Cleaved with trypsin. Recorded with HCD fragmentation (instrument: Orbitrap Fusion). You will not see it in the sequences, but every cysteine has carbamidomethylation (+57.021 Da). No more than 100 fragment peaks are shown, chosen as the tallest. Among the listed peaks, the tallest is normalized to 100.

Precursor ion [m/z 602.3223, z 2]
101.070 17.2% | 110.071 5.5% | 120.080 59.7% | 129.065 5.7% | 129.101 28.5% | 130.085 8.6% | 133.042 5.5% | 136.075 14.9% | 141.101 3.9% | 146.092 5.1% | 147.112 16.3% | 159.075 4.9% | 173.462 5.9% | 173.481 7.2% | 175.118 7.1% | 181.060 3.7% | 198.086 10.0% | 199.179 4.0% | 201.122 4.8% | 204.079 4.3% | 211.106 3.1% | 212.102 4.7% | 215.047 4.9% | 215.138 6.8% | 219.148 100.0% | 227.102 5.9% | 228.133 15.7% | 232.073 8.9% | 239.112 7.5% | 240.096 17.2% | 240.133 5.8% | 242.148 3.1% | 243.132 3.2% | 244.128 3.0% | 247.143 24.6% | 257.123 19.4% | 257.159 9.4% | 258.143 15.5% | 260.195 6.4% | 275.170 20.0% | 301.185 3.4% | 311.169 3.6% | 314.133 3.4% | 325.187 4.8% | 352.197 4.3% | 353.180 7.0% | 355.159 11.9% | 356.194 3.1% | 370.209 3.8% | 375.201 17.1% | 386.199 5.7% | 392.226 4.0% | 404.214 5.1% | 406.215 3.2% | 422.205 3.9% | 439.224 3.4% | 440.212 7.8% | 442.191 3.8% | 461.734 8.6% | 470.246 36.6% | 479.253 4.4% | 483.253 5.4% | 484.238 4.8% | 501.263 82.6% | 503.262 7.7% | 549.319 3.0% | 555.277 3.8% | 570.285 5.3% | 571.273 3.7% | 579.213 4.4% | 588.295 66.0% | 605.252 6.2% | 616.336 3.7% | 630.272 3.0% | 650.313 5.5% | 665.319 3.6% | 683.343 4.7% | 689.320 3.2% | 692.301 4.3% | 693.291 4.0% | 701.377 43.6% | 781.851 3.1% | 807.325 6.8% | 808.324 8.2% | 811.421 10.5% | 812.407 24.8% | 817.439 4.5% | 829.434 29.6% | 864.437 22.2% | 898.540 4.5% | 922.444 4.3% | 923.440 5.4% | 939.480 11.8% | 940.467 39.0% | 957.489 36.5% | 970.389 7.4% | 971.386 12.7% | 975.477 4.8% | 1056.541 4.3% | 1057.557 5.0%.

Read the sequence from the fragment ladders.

The precursor sits at m/z 602.3223 with charge 2+, so the neutral mass is 1202.630 Da.

Starting from water plus a proton (19.018), the y series reads from the C-terminus:
y1 147.112: +128.094 = K
y2 275.170: +128.058 = Q
y3 404.214: +129.044 = E
y4 501.263: +97.049 = P
y5 588.295: +87.032 = S
y6 701.377: +113.082 = L/I
y7 829.434: +128.057 = Q
y8 957.489: +128.055 = Q
Last y -> MH+ (whole peptide): 246.15 = a gap that could be F + V

b fragments, read from the N-terminus, starting with one proton (1.007):
b2 247.143: +246.136 = a gap that could be F + V
b3 375.201: +128.058 = Q
b4 503.262: +128.061 = Q
b5 616.336: +113.074 = L/I

Putting the steps together: <246.136>QQLSPEQK. This is not a full sequence. I and L are not distinguished.

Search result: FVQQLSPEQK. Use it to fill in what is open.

246.136 = FV (calculated 246.137)
Total: 1202.630 Da calculated, 1202.630 Da from the precursor.

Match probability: 0.99
Fragment assignments:
101.070  immonium Q
120.080  immonium F
129.101  y1-H2O
130.085  y1-NH3
147.112  y1
201.122  internal-LS
219.148  a2
227.102  internal-PE
228.133  internal-VQ
242.148  internal-QL
247.143  b2
257.123  internal-QQ
257.159  y2-H2O
258.143  y2-NH3
275.170  y2
314.133  internal-SPE
355.159  internal-PEQ
356.194  internal-VQQ
370.209  internal-QQL
375.201  b3
386.199  y3-H2O
404.214  y3
406.215  y7-H2O++
442.191  internal-SPEQ
470.246  y8-H2O++
479.253  y8++
483.253  y4-H2O
484.238  y4-NH3
501.263  y4
503.262  b4
570.285  y5-H2O
571.273  y5-NH3
588.295  y5
616.336  b5
701.377  y6
811.421  y7-H2O
812.407  y7-NH3
829.434  y7
939.480  y8-H2O
940.467  y8-NH3
957.489  y8
Likely also present: ACYDIDECR, 2+, precursor 601.23. Ions: y1 175.118, b2 232.073, y4 579.213, y5 692.301, y6 807.325, y7 970.389